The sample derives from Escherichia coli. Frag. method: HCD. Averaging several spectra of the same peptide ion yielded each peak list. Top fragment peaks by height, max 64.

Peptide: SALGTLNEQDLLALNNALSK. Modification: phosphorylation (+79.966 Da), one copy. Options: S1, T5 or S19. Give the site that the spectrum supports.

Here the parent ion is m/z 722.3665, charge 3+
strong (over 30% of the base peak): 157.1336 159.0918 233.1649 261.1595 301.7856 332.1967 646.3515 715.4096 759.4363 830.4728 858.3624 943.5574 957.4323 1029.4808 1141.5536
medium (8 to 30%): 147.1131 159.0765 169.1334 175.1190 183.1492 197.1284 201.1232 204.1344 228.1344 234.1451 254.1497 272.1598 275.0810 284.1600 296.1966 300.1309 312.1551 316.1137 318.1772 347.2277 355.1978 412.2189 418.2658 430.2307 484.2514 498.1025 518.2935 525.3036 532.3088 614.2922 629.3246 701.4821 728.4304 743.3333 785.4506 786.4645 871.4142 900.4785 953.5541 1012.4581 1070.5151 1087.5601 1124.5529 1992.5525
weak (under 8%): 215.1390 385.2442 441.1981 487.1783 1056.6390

For b2 at 159.0765 and b3 at 272.1598, T5 gives a match and placement on S1 gives none. Agreement with y6 at 646.3515, y7 at 759.4363 and y8 at 830.4728 is found for T5 but not for S19. Localized to T5: SALGT[Phospho]LNEQDLLALNNALSK.

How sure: near certain
Fragment annotation: 147.1131 is y1, 159.0765 is b2, 201.1232 is y4-17^2, 234.1451 is y2, 254.1497 is b3-18, 272.1598 is b3, 300.1309 is internal-NNA, 347.2277 is y3, 412.2189 is b5-98, 418.2658 is y4, 487.1783 is internal-NEQD, 525.3036 is b6-98, 532.3088 is y5, 629.3246 is y6-17, 646.3515 is y6, 759.4363 is y7, 830.4728 is y8, 943.5574 is y9, 1056.6390 is y10, 1124.5529 is b11-98